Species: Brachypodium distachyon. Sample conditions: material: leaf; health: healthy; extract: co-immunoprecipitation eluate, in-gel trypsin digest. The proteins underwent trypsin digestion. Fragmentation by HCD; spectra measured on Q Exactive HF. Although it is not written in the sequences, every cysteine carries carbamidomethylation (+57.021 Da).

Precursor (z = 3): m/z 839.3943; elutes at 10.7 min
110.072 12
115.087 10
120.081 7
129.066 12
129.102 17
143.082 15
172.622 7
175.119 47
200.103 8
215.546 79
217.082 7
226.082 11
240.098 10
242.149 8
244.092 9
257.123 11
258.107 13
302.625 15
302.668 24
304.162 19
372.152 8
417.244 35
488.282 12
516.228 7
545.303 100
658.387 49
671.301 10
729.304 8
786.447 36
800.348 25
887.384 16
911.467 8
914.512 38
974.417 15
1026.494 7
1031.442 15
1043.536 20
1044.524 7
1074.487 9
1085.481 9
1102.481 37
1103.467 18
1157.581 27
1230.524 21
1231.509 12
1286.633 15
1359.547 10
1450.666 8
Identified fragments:
ion	m/z
y1	175.12
y2	304.16
y3	417.24
y4	488.28
y5	545.30
y6	658.39
y7	786.45
y8	914.51
y9	1043.54
y10	1157.58
y11	1286.63
b2	143.08
b7	800.35
b8	887.38
b9	974.42
b10	1031.44
b10++	516.23
b11	1102.48
b12	1230.52
a2	115.09
a11	1074.49
int GA	129.07
int AQ	200.10
int ES	217.08
int EN-H2O	226.08
int QE-H2O	240.10
int QL	242.15
int EN	244.09
int QQ	257.12
int QE	258.11
int QEN	372.15
Suggested sequence: AAENREESSGAQENEQQLGALER - very high, 99%
Modifications: none
Formula: C99H162N34O43
Calculated mass: 2515.1535 Da
Error: +3.0 ppm
Explained intensity: 72%
Cleavages seen: 17 of 22
Organism: Brachypodium distachyon
Stretches of unproven order: E3-E7